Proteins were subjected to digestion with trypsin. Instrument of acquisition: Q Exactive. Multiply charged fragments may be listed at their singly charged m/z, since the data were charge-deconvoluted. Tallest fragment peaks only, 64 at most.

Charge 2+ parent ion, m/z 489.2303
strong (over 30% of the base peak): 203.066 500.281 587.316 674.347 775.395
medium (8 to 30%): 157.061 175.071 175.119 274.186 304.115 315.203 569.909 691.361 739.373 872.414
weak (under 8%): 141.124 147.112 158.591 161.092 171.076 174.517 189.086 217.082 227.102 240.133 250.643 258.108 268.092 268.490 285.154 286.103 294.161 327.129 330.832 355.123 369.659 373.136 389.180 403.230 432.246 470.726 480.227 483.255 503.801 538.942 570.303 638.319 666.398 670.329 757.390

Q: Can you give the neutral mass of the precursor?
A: Mass (neutral) 976.446 Da, computed as (m/z − 1.00728) × 2.

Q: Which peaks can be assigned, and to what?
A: 175.119 [y(1)] | 274.186 [y(2)] | 403.230 [y(3)] | 500.281 [y(4)] | 250.643 [y(4)^2] | 587.316 [y(5)] | 294.161 [y(5)^2] | 674.347 [y(6)] | 775.395 [y(7)] | 203.066 [b(2)] | 304.115 [b(3)] | 483.255 [y(4)-17] | 285.154 [y(5)-18^2] | 757.390 [y(7)-18] | 872.414 [y(8)-18] | 286.103 [b(3)-18] | 373.136 [b(4)-18] | 175.071 [a(2)] | 480.227 [precursor-18^2] | 161.092 [int TS-28] | 171.076 [int TS-18] | 189.086 [int TS] | 217.082 [int DT] | 227.102 [int PE]

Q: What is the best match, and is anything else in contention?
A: SDTSSPEVR 0.99